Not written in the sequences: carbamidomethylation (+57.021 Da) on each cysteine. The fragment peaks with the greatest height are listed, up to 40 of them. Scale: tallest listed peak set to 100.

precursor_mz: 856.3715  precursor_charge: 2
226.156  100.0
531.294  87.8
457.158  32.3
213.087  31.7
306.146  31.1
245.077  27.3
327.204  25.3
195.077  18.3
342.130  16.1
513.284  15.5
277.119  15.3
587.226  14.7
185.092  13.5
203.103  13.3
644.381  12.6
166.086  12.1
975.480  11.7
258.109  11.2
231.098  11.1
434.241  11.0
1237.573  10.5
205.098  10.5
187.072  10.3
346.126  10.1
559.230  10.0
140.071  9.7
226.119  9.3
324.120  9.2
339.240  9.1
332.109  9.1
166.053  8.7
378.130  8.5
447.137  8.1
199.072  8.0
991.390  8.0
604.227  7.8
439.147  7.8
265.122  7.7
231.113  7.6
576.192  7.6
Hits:
  ETEDFDSEDLPKTW [99%]
PTMs: none | Formula: C75H106N16O30 | Precursor error: +1.4 ppm | Matched intensity: 73% | Neutral mass: 1710.728 Da
Matched peaks:
m/z 205.098: y1
m/z 306.146: y2
m/z 434.241: y3
m/z 531.294: y4
m/z 644.381: y5
m/z 975.480: y8
m/z 1237.573: y10
m/z 231.098: b2
m/z 513.284: y4-H2O
m/z 213.087: b2-H2O
m/z 342.130: b3-H2O
m/z 457.158: b4-H2O
m/z 604.227: b5-H2O
m/z 203.103: a2
m/z 226.156: int(PK)
m/z 245.077: int(ED)
m/z 327.204: int(PKT)
m/z 332.109: int(DSE)
m/z 339.240: int(LPK)
m/z 346.126: int(TED)
m/z 378.130: int(DFD)
m/z 447.137: int(DSED)

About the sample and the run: The biological source of the sample is Caenorhabditis elegans. Conditions of this sample: strain: syp-4::ha(ie29); gfp::cosa-1(meIs8); genotype: HA-tagged SYP-4, GFP-tagged COSA-1; material: meiotic nuclei from germline; time: young adult (48 hours after L1); medium: peptone-enriched nematode growth medium with E. coli OP50; treatment: bait: anti-HA antibody (SYP-4::HA); extract: anti-HA immunoprecipitation, in-gel digestion. The digestion used chymotrypsin.